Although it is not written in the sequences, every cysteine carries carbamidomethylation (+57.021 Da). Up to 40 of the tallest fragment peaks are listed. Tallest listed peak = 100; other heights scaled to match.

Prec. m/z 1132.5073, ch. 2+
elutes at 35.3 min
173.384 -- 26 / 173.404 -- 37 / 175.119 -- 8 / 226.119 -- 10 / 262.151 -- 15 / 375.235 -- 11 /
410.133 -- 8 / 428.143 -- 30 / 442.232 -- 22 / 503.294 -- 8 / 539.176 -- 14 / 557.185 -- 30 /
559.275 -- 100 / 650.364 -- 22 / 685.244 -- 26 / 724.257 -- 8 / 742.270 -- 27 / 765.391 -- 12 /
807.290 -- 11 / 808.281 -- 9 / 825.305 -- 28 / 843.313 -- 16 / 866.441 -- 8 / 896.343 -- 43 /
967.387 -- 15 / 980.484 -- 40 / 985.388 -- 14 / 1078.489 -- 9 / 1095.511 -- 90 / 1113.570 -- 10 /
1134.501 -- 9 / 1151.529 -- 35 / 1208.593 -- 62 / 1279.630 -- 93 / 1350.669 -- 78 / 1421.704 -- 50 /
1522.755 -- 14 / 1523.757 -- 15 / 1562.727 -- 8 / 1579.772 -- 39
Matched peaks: 175.119 -> y(1) +R, 262.151 -> y(2) +S, 375.235 -> y(3) +L, 503.294 -> y(4) +Q, 650.364 -> y(5) +F, 765.391 -> y(6) +D, 866.441 -> y(7) +T, 980.484 -> y(8) +N, 1095.511 -> y(9) +D, 1208.593 -> y(10) +I, 1279.630 -> y(11) +A, 1350.669 -> y(12) +A, 1421.704 -> y(13) +A, 1522.755 -> y(14) +T, 1579.772 -> y(15) +G, 428.143 -> b(4), 557.185 -> b(5) +E, 685.244 -> b(6) +Q, 742.270 -> b(7) +G, 843.313 -> b(8) +T, 985.388 -> b(10) +AA, 1078.489 -> y(9)-17, 410.133 -> b(4)-18, 539.176 -> b(5)-18, 724.257 -> b(7)-18, 825.305 -> b(8)-18, 896.343 -> b(9)-18, 1523.757 -> y(14) M+1
Suggested sequence: [Gln->pyro-Glu]-QNSDEQGTAAAIDNTDFQLSR
Confidence in the match: 99%
Modified residues: cyclisation to pyroglutamate on the N-terminus | Calculated monoisotopic mass: 2262.9989 Da | Precursor mass error: +0.5 ppm | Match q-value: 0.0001

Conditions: Species sampled: Ferrimicrobium acidiphilum DSM 19497. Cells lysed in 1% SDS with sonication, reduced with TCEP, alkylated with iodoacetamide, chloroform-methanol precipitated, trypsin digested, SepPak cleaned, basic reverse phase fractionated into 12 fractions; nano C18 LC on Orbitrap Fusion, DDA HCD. Digest: trypsin. Instrument: Orbitrap Fusion, HCD.